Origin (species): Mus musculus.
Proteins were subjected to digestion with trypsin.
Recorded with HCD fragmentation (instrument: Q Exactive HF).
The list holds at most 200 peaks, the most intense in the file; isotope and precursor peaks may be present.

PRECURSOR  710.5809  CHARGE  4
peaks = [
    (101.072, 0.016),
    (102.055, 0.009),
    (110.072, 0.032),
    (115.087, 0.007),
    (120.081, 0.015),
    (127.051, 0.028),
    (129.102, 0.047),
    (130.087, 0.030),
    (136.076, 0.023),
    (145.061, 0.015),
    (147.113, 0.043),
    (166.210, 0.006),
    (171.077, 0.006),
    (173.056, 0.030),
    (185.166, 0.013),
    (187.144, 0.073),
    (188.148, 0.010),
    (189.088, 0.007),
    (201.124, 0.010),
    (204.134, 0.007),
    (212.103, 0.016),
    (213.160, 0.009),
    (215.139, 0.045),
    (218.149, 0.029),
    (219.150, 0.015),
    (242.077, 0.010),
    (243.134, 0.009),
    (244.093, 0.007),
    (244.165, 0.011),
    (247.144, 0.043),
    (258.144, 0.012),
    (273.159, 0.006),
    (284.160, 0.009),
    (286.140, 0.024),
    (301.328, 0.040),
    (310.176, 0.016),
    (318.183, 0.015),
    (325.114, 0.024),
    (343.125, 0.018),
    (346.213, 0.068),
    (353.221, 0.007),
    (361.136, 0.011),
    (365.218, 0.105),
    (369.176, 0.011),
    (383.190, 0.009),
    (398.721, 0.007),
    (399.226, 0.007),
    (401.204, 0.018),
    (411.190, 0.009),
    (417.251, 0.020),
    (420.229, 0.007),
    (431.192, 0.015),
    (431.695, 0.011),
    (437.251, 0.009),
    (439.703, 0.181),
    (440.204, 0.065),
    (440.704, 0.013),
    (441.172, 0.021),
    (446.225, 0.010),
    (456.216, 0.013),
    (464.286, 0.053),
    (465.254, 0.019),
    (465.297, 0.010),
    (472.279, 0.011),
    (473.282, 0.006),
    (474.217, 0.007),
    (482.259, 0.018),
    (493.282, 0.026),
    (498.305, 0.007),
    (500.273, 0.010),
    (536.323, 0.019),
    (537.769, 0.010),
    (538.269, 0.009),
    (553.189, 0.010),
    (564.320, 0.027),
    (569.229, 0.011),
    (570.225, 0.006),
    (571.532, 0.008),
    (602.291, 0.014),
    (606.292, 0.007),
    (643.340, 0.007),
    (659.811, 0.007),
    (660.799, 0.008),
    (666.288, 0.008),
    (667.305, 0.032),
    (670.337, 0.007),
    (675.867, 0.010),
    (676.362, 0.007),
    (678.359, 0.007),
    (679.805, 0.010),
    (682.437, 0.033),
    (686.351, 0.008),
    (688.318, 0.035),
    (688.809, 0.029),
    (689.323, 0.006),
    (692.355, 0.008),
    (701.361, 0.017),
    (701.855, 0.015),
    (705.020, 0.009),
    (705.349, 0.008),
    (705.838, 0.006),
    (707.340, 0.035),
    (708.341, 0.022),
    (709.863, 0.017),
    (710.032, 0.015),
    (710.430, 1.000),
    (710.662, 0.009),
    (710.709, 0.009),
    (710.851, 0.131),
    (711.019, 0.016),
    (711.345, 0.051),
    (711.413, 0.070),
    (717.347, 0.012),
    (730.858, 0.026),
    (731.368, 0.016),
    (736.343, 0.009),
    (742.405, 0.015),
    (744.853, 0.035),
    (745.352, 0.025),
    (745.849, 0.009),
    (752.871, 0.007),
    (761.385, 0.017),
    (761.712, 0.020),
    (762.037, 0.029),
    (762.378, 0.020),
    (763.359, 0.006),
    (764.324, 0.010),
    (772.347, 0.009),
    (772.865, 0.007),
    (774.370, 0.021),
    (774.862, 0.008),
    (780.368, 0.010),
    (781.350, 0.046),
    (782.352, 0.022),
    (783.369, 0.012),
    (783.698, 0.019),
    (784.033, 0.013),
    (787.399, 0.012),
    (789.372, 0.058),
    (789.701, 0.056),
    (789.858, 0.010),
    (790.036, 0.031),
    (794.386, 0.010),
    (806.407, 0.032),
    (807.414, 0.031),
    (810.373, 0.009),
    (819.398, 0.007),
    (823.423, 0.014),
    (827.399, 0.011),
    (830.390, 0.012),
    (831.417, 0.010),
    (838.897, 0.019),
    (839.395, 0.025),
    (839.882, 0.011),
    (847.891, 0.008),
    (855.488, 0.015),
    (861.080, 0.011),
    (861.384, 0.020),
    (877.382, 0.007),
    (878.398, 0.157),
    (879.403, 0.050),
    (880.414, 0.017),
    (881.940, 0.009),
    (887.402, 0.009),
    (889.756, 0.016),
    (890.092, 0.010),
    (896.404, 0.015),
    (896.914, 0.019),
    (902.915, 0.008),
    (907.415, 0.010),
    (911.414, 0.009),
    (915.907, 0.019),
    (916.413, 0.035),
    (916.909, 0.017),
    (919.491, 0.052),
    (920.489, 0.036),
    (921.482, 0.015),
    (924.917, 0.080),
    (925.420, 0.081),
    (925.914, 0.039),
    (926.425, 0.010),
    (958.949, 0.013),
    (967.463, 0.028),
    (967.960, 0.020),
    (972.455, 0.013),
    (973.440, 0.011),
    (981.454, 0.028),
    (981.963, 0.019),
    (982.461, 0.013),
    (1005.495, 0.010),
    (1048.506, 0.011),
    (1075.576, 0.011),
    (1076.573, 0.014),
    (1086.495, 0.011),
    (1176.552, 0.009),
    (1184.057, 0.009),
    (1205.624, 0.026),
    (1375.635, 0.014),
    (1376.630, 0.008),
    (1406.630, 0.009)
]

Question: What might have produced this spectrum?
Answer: GDSTLPMNRNPLHNEDGLPNNDQYK
Reliability: firm, 99%

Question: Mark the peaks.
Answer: y7²⁺ at 439.703; y7 at 878.398; b17²⁺ 13C at 925.420; b17²⁺ at 924.917; y7²⁺ 13C at 440.204; y20³⁺ at 789.372; y20³⁺ 13C at 789.701; y7 13C at 879.403; y1-H2O at 129.102; y6 at 781.350; y1 at 147.113; b17²⁺ 13C2 at 925.914; b17-NH3²⁺ at 916.413; y5 at 667.305; imm. H at 110.072; y20³⁺ 13C2 at 790.036; b2 at 173.056; y1-NH3 at 130.087; b18²⁺ at 981.454; b15²⁺ 13C at 839.395; int(DGL) at 286.140; imm. Y at 136.076; y6 13C at 782.352; int(PNND) at 441.172; b14²⁺ at 774.370; y7-NH3 at 861.384; b16²⁺ 13C at 896.914; b17-H2O²⁺ at 915.907; b18²⁺ 13C at 981.963; b15²⁺ at 838.897; b4-H2O at 343.125; b17-NH3²⁺ 13C at 916.909; y7 13C2 at 880.414; imm. Q at 101.072; y2 at 310.176; y23³⁺ at 889.756; a2 at 145.061; y7-NH3²⁺ at 431.192; b16²⁺ at 896.404; y7²⁺ 13C2 at 440.704; b18²⁺ 13C2 at 982.461; b9 at 972.455; b15-NH3²⁺ at 830.390; b13²⁺ at 717.347; b4 at 361.136; int(PNNDQ) at 569.229; y9 at 1048.506; b10 at 1086.495; y7-NH3²⁺ 13C at 431.695; y23³⁺ 13C at 890.092; y6-NH3 at 764.324; b3-H2O at 242.077; a5 at 446.225; imm. E at 102.055; y13²⁺ at 772.347; int(DGLP) at 383.190; b16-H2O²⁺ at 887.402; y12 at 1406.630; b5 at 474.217; int(STLP) at 399.226

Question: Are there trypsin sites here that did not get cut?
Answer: Missed sites: 1, after R9.

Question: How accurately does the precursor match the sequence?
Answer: The m/z should be 710.5821 in theory, so the error is -1.6 ppm.